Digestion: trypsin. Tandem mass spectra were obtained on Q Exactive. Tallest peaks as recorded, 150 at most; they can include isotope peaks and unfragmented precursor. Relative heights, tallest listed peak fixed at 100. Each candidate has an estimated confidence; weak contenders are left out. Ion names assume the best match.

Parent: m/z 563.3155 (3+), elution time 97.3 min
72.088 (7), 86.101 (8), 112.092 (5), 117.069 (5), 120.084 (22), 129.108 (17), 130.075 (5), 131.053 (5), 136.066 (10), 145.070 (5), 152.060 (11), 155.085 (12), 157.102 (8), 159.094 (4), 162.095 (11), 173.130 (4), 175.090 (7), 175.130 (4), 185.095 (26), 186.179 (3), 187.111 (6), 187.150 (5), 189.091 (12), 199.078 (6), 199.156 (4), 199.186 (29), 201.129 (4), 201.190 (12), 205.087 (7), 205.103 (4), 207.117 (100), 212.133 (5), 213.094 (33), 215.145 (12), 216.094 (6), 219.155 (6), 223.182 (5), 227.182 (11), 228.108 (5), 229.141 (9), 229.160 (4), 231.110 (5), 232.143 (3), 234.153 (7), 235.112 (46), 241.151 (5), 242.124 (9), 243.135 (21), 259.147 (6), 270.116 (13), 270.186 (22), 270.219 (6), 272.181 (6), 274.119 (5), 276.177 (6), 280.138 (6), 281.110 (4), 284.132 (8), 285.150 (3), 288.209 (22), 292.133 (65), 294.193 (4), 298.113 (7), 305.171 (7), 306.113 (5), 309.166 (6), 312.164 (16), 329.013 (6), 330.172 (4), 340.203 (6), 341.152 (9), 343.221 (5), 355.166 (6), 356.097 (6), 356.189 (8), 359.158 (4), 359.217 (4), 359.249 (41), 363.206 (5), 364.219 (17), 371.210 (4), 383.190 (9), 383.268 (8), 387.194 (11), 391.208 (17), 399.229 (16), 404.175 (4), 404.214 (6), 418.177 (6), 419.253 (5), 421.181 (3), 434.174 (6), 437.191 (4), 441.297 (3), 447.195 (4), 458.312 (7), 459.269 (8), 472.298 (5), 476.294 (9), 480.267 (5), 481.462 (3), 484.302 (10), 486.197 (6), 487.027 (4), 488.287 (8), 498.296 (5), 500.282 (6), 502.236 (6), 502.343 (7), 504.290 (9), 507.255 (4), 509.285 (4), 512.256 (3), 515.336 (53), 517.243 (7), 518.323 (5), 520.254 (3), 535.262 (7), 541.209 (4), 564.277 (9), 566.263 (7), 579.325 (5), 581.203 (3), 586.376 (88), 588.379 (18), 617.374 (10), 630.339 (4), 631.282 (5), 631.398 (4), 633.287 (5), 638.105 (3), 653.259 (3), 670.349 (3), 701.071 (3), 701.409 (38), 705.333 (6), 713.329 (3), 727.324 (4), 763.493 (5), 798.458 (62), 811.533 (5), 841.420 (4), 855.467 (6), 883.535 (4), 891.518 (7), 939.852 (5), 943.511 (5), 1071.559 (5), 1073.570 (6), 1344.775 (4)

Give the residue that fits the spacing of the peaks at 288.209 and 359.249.
The gap comes to 71.040. The residue that fits is alanine (A), residue mass 71.037.

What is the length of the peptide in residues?
Length: 17 residues.

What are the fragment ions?
imm. R-NH3 112.092, imm. F 120.084, int GP 155.085, int GV 157.102, int PD-CO 185.095, int LI-CO 199.186, int FG 205.103, a2 207.117, int PD 213.094, int IE-CO 215.145, int LI 227.182, b2 235.112, int IE 243.135, int GPD 270.116, int GVL 270.186, b3-H2O 274.119, int PDA 284.132, y2 288.209, b3 292.133, int IES-H2O 312.164, int IES 330.172, int GPDA 341.152, y3 359.249, a4 363.206, int GVLI 383.268, int IESG 387.194, b4 391.208, y9-H2O^2 419.253, y4-NH3 441.297, y4 458.312, a5 476.294, y5-NH3 498.296, b5 504.290, y5 515.336, y6 586.376, b6 617.374, y7 701.409, y8 798.458, y9 855.467, y11 1071.559

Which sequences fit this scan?
SFGVLIESGPDAGVALR
Est. probability: 99%
Alternative assignments: n/a

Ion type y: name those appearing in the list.
y2, y3, y4, y5, y6, y7, y8, y9 and y11.